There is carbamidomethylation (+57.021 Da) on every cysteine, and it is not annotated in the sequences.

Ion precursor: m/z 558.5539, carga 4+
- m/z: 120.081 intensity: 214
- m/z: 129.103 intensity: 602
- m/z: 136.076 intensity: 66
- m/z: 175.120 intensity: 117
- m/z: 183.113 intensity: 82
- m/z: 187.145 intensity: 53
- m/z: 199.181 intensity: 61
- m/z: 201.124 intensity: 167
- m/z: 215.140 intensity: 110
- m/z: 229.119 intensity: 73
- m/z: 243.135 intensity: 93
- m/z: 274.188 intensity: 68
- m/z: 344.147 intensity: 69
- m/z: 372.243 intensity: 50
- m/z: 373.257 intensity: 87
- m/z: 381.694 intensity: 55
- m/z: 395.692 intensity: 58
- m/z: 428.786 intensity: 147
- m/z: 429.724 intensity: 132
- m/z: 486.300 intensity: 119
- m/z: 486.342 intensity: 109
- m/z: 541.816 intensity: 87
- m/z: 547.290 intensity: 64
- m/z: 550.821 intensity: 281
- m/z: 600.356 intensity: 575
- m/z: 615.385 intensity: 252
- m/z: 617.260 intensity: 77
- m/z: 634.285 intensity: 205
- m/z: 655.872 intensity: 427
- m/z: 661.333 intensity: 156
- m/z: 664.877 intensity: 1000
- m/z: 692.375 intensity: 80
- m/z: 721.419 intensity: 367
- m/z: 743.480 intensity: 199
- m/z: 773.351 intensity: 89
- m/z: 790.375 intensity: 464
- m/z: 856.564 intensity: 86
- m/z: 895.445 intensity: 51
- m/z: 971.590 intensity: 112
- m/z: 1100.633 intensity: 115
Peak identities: y(1) = 175.120, y(2) = 274.188, y(3) = 373.257, y(4) = 486.342, y(5) = 615.385, y(6) = 743.480, y(6)^2 = 372.243, y(7) = 856.564, y(7)^2 = 428.786, y(8) = 971.590, y(8)^2 = 486.300, y(9) = 1100.633, y(9)^2 = 550.821, y(10)^2 = 600.356, y(11)^2 = 664.877, y(12)^2 = 721.419, y(17)^3 = 692.375, b(5) = 547.290, b(6) = 661.333, b(7) = 790.375, b(7)^2 = 395.692, y(9)-H2O^2 = 541.816, y(11)-H2O^2 = 655.872, b(7)-NH3 = 773.351, a(2) = 129.103, internal EV-CO = 201.124, internal EL-CO = 215.140, internal EV = 229.119, internal EL = 243.135, internal VED = 344.147, imm. F = 120.081
Putative IDs:
* GVKFDNELEVEDLKELVVR, firm, 99%
Modified residues: none; Molecular formula: C99H163N25O33; Calculated monoisotopic mass: 2230.1845 Da; Precursor error: +0.9 ppm; Explained intensity: 89%; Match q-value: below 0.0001; Precursor neutral mass: 2230.186 Da

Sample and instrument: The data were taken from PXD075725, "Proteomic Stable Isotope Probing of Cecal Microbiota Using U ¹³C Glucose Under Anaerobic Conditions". Experimental condition: organism: mouse cecal microbiota; treatment: 100% U-13C glucose labelling; medium: deoxygenated M9 medium with 0.3 g/L sodium thioglycolate; setting: anaerobic incubation. Digestion was done with trypsin. MS2 spectra: HCD, acquired on Orbitrap Fusion Lumos.